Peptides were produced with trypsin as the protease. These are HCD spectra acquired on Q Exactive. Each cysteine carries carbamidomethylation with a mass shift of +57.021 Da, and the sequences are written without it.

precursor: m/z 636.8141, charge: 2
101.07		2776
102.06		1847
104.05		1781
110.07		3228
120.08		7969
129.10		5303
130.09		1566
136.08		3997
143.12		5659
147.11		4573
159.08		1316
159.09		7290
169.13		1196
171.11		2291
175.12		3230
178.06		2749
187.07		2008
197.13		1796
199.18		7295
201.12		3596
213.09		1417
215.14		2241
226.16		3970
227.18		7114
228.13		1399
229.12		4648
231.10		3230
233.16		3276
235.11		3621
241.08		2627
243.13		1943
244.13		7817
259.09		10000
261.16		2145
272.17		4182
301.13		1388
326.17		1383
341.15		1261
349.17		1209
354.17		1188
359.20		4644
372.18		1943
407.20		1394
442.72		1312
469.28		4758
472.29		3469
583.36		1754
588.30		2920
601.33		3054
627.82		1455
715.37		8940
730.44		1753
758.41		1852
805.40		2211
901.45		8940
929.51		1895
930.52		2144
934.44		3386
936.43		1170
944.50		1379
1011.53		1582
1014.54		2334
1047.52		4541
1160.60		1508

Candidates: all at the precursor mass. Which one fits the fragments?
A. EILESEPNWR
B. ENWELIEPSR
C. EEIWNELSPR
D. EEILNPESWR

Answer: C

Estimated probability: 99%
Peak labels: 102.06 [a1], 159.09 [immonium W], 175.12 [y1], 231.10 [a2], 241.08 [b2-H2O], 259.09 [b2], 272.17 [y2], 354.17 [b3-H2O], 359.20 [y3], 372.18 [b3], 442.72 [y7-NH3²⁺], 472.29 [y4], 601.33 [y5], 715.37 [y6], 901.45 [y7], 1014.54 [y8]